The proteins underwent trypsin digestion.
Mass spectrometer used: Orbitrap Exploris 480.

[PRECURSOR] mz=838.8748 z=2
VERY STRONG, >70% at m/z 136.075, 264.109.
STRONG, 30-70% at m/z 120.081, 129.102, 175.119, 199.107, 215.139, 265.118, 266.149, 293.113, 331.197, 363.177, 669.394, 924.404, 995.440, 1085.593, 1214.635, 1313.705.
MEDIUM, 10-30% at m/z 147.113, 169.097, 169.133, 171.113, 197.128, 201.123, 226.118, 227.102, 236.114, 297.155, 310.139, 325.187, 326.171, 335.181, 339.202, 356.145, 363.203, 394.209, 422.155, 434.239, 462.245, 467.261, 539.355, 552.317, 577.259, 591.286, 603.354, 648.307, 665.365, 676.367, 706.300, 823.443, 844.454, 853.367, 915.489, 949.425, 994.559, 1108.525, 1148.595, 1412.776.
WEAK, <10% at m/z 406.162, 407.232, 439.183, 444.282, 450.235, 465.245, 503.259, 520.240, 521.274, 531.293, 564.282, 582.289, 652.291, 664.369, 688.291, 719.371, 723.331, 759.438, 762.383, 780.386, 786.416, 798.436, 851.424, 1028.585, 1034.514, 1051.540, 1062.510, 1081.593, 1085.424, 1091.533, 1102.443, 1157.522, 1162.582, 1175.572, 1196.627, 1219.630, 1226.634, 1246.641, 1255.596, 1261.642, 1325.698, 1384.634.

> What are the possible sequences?
YEEFLAAFEGSDGNK
P(correct): 99%
Lower-ranked matches: none

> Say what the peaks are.
y1 = 147.113; y5 = 520.240; y6 = 577.259; y7 = 706.300; y8 = 853.367; y9 = 924.404; y10 = 995.440; y11 = 1108.525; y12 = 1255.596; y13 = 1384.634; b2 = 293.113; b3 = 422.155; b10 = 1157.522; y1-H2O = 129.102; y7-H2O = 688.291; a2 = 265.118; int(EEF) = 406.162; imm(F) = 120.081; imm(Y) = 136.075

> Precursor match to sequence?
The mass error is -0.9 ppm, as the calculated m/z is 838.8756.